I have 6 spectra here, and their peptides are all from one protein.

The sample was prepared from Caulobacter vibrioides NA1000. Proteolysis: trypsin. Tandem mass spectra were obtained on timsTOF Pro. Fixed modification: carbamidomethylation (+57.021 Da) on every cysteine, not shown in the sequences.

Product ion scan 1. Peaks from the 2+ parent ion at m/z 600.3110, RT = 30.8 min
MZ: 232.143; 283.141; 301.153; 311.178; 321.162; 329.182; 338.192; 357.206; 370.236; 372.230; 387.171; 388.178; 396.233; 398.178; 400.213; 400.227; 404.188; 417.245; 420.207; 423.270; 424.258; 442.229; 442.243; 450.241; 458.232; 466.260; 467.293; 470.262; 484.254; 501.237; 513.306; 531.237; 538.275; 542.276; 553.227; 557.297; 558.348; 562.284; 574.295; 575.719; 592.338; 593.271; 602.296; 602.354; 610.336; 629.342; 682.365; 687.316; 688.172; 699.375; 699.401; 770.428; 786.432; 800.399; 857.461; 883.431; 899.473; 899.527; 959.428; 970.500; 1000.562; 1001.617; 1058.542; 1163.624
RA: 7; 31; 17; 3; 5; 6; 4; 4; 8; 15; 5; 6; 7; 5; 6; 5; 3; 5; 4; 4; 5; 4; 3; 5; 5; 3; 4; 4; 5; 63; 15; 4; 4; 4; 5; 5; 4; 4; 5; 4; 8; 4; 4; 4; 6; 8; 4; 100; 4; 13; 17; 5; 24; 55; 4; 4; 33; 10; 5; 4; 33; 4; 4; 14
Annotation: 687.316 y6 | 501.237 y5 | 800.399 y7 | 899.473 y8 | 283.141 b4-H2O | 301.153 b4 | 513.306 b6 | 699.375 b7 | 232.143 y2 | 400.213 b5 | 329.182 ASAV internal | 450.241 y8++ | 970.500 y9 | 404.188 y4
Rank 1: AASAVLWPGDGR
Chance of being right: 0.99
Next best: nothing close

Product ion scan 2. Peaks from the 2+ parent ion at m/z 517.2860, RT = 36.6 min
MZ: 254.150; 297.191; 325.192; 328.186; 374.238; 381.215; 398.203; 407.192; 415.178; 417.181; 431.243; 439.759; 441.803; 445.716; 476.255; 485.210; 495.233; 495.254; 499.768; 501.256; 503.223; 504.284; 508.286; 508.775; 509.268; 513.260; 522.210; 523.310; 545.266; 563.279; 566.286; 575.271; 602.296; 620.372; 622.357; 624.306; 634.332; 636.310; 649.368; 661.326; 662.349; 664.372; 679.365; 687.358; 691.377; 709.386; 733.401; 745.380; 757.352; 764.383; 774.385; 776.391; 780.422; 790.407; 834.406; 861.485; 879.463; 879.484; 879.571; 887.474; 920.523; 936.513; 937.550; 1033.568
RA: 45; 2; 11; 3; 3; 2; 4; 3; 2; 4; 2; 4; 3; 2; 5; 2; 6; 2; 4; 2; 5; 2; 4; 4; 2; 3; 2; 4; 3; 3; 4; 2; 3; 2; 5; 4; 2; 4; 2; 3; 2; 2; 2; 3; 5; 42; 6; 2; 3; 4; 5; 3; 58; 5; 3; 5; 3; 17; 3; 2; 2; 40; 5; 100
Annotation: 1033.568 precursor | 780.422 y7 | 254.150 b3 | 709.386 y6 | 936.513 y9 | 879.484 y8 | 325.192 b4 | 774.385 b8 | 622.357 y5 | 691.377 y6-H2O | 861.485 y8-H2O | 508.775 precursor-NH3++ | 508.286 precursor-H2O++ | 513.260 b6 | 757.352 b8-NH3 | 407.192 ASTF internal | 374.238 y3 | 431.243 y8-H2O++ | 887.474 b9 | 495.254 b6-H2O | 297.191 a4 | 504.284 y4-NH3
Rank 1: PGVASTFNLK
Chance of being right: 0.99
Next best: nothing close

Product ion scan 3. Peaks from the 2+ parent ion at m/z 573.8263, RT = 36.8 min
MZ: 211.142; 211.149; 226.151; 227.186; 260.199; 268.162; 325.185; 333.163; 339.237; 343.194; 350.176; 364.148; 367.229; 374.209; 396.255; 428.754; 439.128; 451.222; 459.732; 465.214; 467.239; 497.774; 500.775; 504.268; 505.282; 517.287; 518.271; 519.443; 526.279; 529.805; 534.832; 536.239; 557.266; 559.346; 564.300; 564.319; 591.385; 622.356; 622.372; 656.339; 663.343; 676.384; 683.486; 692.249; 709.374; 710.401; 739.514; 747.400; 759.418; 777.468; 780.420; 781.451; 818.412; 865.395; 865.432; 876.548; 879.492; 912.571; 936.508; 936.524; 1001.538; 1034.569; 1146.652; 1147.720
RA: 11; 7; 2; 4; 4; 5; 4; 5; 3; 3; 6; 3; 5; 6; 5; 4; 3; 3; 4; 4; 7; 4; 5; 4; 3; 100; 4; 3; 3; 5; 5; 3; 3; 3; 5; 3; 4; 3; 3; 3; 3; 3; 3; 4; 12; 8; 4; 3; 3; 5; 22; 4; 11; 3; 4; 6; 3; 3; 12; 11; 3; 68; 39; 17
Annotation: 517.287 y10++ | 780.420 y7 | 936.508 y9 | 709.374 y6 | 211.142 b2 | 268.162 b3 | 367.229 b4 | 325.185 PGVA internal | 260.199 y2 | 622.356 y5 | 879.492 y8 | 339.237 a4
Rank 1: IPGVASTFNLK
Chance of being right: 0.99
Next best: nothing close

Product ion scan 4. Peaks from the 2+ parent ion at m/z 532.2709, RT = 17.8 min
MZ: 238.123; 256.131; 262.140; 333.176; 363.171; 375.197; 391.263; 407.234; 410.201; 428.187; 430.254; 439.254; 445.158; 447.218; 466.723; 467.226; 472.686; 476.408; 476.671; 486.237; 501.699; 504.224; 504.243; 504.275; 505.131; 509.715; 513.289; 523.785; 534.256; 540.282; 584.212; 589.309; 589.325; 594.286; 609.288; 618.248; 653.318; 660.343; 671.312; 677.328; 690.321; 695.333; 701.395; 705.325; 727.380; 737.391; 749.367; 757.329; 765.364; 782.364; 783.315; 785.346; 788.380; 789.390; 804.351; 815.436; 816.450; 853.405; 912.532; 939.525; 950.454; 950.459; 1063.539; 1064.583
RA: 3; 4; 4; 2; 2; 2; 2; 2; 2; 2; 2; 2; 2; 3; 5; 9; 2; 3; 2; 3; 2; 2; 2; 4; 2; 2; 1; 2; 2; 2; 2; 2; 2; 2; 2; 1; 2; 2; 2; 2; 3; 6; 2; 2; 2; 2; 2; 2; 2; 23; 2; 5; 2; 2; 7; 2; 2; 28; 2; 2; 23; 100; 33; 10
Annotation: 950.459 y9 | 1063.539 precursor | 853.405 y8 | 782.364 y7 | 695.333 y6 | 466.723 y9-H2O++ | 262.140 y2 | 447.218 y4 | 504.243 PASTF internal | 677.328 y6-H2O | 333.176 y3 | 594.286 y5
Rank 1: IPASTFNADK
Chance of being right: 0.99
Next best: nothing close

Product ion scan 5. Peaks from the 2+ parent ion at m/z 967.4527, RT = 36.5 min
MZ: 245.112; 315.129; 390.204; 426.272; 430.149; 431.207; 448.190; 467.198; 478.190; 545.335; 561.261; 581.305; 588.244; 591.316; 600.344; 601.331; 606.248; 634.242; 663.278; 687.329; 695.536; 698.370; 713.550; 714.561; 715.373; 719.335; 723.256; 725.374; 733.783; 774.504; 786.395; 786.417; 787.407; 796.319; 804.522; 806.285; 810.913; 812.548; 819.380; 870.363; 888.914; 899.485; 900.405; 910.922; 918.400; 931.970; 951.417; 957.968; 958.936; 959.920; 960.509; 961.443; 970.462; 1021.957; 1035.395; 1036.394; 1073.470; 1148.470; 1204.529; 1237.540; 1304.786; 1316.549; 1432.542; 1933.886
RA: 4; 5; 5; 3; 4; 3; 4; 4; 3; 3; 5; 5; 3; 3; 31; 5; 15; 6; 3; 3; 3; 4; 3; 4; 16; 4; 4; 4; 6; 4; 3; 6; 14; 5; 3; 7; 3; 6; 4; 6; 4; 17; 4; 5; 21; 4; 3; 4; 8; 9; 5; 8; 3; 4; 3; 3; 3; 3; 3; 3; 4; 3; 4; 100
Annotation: 600.344 y5 | 899.485 y8 | 715.373 y6 | 606.248 a6 | 958.936 precursor-NH3++ | 806.285 b8 | 634.242 b6 | 786.417 y7 | 390.204 y3 | 315.129 b3 | 430.149 b4 | 1148.470 b11 | 1316.549 b13-H2O | 1035.395 b10 | 1036.394 b10 isotope
Rank 1: NEADGFGDTQIADPLNTR
Chance of being right: 0.99
Next best: nothing close

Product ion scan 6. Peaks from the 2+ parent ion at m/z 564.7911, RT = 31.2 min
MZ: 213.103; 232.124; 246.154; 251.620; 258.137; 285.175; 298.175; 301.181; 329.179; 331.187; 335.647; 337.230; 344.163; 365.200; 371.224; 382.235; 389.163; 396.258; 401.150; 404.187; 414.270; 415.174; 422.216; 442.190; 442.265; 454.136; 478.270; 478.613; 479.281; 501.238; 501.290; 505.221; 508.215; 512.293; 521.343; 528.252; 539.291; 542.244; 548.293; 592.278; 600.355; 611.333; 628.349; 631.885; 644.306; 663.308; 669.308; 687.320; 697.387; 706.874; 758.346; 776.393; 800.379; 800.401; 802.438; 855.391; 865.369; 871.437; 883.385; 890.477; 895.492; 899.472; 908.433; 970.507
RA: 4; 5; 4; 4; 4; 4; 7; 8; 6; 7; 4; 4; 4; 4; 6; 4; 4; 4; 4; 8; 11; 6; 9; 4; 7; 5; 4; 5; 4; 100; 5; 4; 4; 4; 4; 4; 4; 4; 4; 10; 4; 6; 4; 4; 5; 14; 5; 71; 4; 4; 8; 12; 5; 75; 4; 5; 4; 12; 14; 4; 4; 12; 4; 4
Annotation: 501.238 y5 | 800.401 y7 | 687.320 y6 | 899.472 y8 | 414.270 a5 | 404.187 y4 | 442.265 b5 | 329.179 b4 | 669.308 y6-H2O | 335.647 y6-NH3++ | 628.349 b6 | 970.507 y9 | 344.163 y6++
Rank 1: ASAVLWPGDGR
Chance of being right: 0.99
Next best: nothing close

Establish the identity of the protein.
TonB dependent receptor (CCNA_03615, A0A0H3CDK2).

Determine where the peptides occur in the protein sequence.
NEADGFGDTQIADPLNTR (130-147), IPGVASTFNLK (424-434), PGVASTFNLK (425-434), IPASTFNADK (527-536), AASAVLWPGDGR (665-676), ASAVLWPGDGR (666-676).

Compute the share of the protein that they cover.
51 of the 686 residues, or 7%.